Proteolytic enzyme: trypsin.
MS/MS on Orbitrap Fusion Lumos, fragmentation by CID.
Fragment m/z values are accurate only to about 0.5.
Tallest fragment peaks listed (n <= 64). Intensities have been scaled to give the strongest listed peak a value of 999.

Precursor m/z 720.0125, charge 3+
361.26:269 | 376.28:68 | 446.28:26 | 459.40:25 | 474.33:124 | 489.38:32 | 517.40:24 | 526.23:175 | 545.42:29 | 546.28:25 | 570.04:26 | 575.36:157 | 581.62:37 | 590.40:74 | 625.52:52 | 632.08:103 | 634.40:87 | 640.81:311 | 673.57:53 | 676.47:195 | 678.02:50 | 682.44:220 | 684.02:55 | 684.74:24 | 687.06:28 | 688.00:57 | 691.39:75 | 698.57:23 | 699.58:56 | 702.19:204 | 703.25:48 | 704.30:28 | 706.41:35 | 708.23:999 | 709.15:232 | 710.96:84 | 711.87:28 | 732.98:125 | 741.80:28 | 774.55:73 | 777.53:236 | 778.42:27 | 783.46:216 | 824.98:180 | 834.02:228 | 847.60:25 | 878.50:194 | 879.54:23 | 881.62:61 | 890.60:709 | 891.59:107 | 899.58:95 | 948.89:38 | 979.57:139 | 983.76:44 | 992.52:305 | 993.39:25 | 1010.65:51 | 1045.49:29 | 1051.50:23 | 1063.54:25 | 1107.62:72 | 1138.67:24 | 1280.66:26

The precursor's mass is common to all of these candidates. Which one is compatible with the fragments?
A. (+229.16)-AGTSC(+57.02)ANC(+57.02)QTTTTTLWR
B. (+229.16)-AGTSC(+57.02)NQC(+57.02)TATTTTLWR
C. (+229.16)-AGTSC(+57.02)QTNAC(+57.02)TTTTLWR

A, namely (+229.16)-AGTSC(+57.02)ANC(+57.02)QTTTTTLWR.

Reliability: 99%
Marked peaks:
361.26	y2 +WR
474.33	y3 +L
575.36	y4 +T
676.47	y5 +T
777.53	y6 +T
878.50	y7 +T
979.57	y8 +T
1107.62	y9 +Q
634.40	y10++ +C(+57.02)
459.40	b3 +(+229.16)-AGT
706.41	b5 +SC(+57.02)
1051.50	b8 +ANC(+57.02)
526.23	b8++
590.40	b9++ +Q
1280.66	b10 +T
640.81	b10++
899.58	b15++
992.52	b16++ +W
632.08	b10-H2O++
732.98	b12-H2O++
783.46	b13-H2O++
834.02	b14-H2O++
890.60	b15-H2O++
682.44	b11-H2O++ or y11-H2O++
778.42	y6 M+1
879.54	y7 M+1